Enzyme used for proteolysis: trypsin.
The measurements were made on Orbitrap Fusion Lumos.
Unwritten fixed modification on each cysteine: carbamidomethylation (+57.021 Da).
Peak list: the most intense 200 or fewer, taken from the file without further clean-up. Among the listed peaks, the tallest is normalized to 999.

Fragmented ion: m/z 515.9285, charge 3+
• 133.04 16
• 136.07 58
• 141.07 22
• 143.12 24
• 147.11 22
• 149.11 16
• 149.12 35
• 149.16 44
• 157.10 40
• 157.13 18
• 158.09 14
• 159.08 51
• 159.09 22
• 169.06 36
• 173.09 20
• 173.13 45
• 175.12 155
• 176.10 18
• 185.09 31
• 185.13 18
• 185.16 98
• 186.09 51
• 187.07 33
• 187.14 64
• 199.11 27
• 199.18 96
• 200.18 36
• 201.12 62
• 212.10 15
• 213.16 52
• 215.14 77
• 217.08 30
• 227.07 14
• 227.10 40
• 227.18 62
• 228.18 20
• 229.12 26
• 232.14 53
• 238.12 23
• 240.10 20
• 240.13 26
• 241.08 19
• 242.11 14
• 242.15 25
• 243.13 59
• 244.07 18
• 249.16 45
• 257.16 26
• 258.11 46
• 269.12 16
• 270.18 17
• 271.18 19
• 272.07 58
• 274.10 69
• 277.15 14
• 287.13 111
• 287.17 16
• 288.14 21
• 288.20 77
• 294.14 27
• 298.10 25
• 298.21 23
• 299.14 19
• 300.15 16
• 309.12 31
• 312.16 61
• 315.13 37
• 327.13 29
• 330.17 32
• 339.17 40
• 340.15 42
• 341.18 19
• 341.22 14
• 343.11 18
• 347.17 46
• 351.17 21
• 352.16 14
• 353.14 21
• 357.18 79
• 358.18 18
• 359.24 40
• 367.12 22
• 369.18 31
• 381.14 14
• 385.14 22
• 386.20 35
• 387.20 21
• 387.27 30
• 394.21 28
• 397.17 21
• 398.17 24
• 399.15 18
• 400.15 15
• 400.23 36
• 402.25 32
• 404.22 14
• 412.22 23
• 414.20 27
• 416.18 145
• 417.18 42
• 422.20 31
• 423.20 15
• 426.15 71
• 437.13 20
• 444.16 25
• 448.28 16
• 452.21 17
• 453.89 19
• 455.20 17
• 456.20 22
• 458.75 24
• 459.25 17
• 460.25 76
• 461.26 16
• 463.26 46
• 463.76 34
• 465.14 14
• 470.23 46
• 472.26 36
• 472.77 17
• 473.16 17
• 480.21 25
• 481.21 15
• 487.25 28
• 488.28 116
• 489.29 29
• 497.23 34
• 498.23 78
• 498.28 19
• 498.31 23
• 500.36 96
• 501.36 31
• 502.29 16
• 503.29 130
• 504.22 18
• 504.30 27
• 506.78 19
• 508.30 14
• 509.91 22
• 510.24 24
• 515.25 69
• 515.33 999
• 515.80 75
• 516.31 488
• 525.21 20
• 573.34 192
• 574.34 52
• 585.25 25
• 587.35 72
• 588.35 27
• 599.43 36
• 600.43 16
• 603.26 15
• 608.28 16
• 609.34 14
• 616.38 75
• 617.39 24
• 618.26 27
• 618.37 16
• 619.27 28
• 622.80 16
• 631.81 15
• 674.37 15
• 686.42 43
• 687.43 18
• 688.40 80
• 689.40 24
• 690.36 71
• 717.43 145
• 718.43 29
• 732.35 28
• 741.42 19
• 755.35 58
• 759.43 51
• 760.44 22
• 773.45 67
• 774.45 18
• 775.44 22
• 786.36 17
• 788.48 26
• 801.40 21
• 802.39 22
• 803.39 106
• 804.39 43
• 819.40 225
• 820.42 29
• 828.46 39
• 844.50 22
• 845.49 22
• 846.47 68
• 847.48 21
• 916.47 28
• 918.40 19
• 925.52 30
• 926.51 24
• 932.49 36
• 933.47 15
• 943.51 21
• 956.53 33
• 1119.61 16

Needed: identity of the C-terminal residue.
It is arginine (R).

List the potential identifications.
LESEGSPETLTNLR - very strong

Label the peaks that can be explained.
175.12 y1
288.20 y2
402.25 y3
503.29 y4
616.38 y5
717.43 y6
846.47 y7
943.51 y8
472.26 y8^2
243.13 b2
330.17 b3
603.26 b6
158.09 y1-17
271.18 y2-17
828.46 y7-18
925.52 y8-18
463.26 y8-18^2
506.78 y9-18^2
312.16 b3-18
498.23 b5-18
585.25 b6-18
215.14 a2
242.11 int(GSP)
274.10 int(SEG)
463.76 y8-18^2+i
472.77 y8^2+i
504.30 y4+i
718.43 y6+i
847.48 y7+i
Probably co-isolated: EGASILLDGR/2 at m/z 515.78, with b2 187.07, y2 232.14, b3 258.11, y3 347.17, y4 460.25, y5 573.34, y6 686.42, y7 773.45